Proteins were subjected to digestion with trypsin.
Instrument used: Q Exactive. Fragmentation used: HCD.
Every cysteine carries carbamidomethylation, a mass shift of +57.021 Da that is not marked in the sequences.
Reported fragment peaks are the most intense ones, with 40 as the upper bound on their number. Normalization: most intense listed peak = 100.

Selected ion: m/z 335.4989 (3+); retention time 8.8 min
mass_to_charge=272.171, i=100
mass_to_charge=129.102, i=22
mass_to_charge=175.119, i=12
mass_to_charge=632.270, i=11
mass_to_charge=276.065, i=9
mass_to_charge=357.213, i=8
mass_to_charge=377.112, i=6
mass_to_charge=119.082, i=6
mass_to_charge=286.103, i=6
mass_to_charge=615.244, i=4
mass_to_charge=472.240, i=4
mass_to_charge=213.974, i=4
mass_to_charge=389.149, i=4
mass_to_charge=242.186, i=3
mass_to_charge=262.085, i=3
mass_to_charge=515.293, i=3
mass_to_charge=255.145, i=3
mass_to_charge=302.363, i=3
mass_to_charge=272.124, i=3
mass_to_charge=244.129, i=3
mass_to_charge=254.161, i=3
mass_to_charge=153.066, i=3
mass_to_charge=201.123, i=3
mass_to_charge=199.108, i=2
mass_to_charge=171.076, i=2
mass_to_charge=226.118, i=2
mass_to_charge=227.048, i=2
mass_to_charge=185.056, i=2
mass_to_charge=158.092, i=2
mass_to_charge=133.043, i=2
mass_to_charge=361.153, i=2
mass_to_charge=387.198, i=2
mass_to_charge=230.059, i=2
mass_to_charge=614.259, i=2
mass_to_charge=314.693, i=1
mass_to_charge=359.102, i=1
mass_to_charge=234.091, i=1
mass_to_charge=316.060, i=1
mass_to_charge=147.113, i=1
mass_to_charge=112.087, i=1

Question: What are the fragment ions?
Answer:
175.119,y1
272.171,y2
387.198,y3
515.293,y4
314.693,y5++
262.085,b2
377.112,b3
158.092,y1-NH3
254.161,y2-H2O
255.145,y2-NH3
359.102,b3-H2O
234.091,a2
242.186,int IK
244.129,int KD
276.065,int CD
357.213,int DIK
389.149,int CDI
472.240,int DIKD
112.087,R-NH3 immonium
133.043,C(cam) immonium

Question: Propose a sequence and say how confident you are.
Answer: TCDIKDPR - 99%

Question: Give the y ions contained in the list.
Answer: y1, y2, y3, y4 and y5.

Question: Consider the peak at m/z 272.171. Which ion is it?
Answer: m/z 272.171 = y2; the last 2 residues (PR), charge 1+.

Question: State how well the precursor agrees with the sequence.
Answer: The calculated m/z equals 335.4992; accordingly, the error equals -0.8 ppm.